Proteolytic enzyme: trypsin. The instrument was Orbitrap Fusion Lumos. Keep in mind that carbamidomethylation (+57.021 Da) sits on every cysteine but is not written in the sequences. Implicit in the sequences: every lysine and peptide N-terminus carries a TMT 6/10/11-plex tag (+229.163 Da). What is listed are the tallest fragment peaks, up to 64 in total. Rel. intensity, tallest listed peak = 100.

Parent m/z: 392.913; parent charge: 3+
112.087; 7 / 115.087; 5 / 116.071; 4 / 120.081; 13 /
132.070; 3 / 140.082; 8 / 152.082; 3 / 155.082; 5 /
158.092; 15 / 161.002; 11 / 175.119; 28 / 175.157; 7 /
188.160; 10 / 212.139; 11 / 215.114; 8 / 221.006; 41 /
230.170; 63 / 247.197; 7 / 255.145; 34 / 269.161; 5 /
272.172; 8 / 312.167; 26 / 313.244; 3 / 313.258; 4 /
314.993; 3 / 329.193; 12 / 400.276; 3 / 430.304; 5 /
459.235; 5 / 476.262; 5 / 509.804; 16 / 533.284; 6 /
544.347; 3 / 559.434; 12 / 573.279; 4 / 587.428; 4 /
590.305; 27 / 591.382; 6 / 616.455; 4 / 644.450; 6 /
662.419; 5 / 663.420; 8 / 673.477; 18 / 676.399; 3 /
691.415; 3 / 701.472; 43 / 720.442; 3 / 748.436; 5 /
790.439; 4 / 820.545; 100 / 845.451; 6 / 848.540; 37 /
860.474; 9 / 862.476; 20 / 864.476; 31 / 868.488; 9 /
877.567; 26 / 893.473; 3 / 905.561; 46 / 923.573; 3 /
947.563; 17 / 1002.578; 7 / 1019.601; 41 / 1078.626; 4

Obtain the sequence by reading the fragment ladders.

The precursor is at m/z 392.913, its charge is 3+, and its neutral mass is 1175.717 Da.

The y ions, taken from the C-terminus, build up from water plus a proton (19.018):
y1 175.119: +156.101 = R
y2 272.172: +97.053 = P
y3 329.193: +57.021 = G
y4 476.262: +147.069 = F
y5 533.284: +57.022 = G
y6 590.305: +57.021 = G
From the last y ion to the intact peptide (MH+): 586.42 = K(+229.16) with the terminal +229.16

Beginning at a proton (1.007), read the b ions from the N-terminus:
b1 587.428: +586.421 = K(+229.16) with the terminal +229.16
b2 644.450: +57.022 = G
b3 701.472: +57.022 = G
b4 848.540: +147.068 = F
b5 905.561: +57.021 = G
MH+ minus water minus the last b ion: 253.15 = a gap (could be P + R, in either order)

Result: KGGFGPR, 1175.718 Da (calculated).

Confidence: 99%
Peak identities: 112.087 immonium R-NH3, 120.081 immonium F, 158.092 y1-NH3, 175.119 y1, 230.170 cleaved tag, 255.145 y2-NH3, 272.172 y2, 312.167 y3-NH3, 329.193 y3, 459.235 y4-NH3, 476.262 y4, 533.284 y5, 559.434 a1, 573.279 y6-NH3, 587.428 b1, 590.305 y6, 616.455 a2, 644.450 b2, 673.477 a3, 701.472 b3, 820.545 a4, 848.540 b4, 877.567 a5, 905.561 b5